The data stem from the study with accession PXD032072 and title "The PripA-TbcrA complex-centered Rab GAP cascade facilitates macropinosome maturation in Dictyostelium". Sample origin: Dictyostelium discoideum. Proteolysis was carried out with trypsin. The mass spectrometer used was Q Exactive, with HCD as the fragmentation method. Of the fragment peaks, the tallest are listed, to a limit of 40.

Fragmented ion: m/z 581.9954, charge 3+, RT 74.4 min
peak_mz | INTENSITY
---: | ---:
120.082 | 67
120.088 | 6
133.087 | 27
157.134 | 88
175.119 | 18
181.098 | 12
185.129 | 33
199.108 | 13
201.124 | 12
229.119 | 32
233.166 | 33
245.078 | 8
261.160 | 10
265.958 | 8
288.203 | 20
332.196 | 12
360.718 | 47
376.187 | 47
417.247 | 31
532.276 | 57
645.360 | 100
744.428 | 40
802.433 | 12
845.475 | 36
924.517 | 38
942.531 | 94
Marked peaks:
175.119	y(1)
288.203	y(2)
417.247	y(3)
532.276	y(4)
645.360	y(5)
744.428	y(6)
845.475	y(7)
942.531	y(8)
185.129	b(2)
332.196	b(3)
802.433	b(7)
924.517	y(8)-H2O
157.134	a(2)
181.098	int(PT-H2O)
199.108	int(PT)
201.124	int(TV)
229.119	int(LD)
233.166	int(IF-CO)
245.078	int(DE)
261.160	int(IF)
376.187	int(FLD)
120.082	F immonium
Peptide: AIFLDLEPTVIDEIR
Probability: 0.99
PTMs: none
Chemical formula: C80H130N18O25
Calculated mass: 1742.9455 Da
Precursor error: +10.8 ppm
Share of listed intensity explained: 90%
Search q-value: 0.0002
From protein: Tubulin alpha chain (tubA, P32255)
Order taken from the database: A1-I2, L4-E7